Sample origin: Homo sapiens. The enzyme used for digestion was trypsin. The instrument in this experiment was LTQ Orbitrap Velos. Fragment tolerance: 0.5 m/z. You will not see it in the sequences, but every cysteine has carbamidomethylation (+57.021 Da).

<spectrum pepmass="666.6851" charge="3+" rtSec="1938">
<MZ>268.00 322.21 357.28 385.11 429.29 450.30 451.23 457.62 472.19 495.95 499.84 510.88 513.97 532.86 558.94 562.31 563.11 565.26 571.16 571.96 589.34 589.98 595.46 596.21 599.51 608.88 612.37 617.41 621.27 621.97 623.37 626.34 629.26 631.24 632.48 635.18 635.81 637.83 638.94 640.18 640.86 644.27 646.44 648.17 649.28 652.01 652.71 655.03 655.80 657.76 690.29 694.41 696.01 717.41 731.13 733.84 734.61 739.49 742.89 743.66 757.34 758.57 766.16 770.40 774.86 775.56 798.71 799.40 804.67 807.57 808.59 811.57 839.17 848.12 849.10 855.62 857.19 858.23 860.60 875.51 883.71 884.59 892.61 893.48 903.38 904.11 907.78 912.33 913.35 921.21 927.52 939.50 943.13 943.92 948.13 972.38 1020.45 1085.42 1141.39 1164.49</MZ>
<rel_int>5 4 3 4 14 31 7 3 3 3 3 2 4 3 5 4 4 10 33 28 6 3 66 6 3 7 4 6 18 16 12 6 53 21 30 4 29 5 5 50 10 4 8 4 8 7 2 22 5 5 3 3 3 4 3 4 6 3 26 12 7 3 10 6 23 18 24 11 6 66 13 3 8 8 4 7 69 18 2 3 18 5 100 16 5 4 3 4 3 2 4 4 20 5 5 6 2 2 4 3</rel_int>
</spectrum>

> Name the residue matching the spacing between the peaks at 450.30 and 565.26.
A gap of 114.96 fits aspartate (D), residue mass 115.03.

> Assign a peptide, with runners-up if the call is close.
#1 LTAVEKDRLDYEDKFR 0.99

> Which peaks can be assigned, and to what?
322.21 -> y2 +FR, 450.30 -> y3 +K, 565.26 -> y4 +D, 694.41 -> y5 +E, 429.29 -> y6²⁺ +Y, 972.38 -> y7 +D, 1085.42 -> y8 +L, 621.27 -> y9²⁺ +R, 742.89 -> y11²⁺ +KD, 807.57 -> y12²⁺ +E, 892.61 -> y14²⁺ +AV, 595.46 -> y14³⁺, 943.13 -> y15²⁺ +T, 629.26 -> y15³⁺, 385.11 -> b4, 757.34 -> b7 +EKD, 571.16 -> b10²⁺ +RLD, 774.86 -> b13²⁺ +YED, 839.17 -> b14²⁺ +K, 848.12 -> y13-H2O²⁺, 766.16 -> b13-H2O²⁺, 857.19 -> y13²⁺ or y6, 451.23 -> y3 iso1

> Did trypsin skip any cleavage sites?
3 altogether: after K6, R8 and K14.

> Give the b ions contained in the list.
b4, b7, b10, b13 and b14.